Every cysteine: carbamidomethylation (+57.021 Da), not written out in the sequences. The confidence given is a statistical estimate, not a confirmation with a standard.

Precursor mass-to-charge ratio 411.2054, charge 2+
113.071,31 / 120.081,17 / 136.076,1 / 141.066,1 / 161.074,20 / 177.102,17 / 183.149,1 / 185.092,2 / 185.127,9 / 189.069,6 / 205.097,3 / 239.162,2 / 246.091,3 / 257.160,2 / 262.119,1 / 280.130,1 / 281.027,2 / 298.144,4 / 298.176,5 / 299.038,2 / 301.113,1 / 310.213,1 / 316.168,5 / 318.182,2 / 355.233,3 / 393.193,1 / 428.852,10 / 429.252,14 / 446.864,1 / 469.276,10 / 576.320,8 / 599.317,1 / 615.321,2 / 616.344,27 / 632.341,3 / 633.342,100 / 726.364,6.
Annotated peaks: y1 +R[+10.0083] 185.13, y2 +M 316.17, y3 +L 429.25, y4 +F 576.32, y5 +G 633.34, b2 +GM 189.07, b3 +G 246.09, a2 161.07, internal-GF-CO 177.10, internal-GF 205.10, internal-GFL 318.18, immonium F 120.08
Sequence: GMGFLMR[+10.0083]
P(correct): 99%
Modifications: a heavy SILAC label on R7 | Calculated monoisotopic mass: 820.3963 Da | Protein: Stalled ribosome sensor GCN1 (GCN1, Q92616) | Neutral mass: 820.396 Da | Stretches of unproven order: G1-M2

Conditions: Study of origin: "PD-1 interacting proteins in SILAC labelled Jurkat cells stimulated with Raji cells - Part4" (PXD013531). The specimen is from Homo sapiens. Sample conditions: strain: Jurkat T cells with heavy-labelled Raji B cells; material: PD-1-OST affinity-purified complexes from cell lysate; extract: Strep-Tactin affinity purification. For digestion, trypsin was used. Note that the instrument was Orbitrap Fusion Lumos. Fragment peaks have been charge-reduced to 1+ wherever their charge could be determined.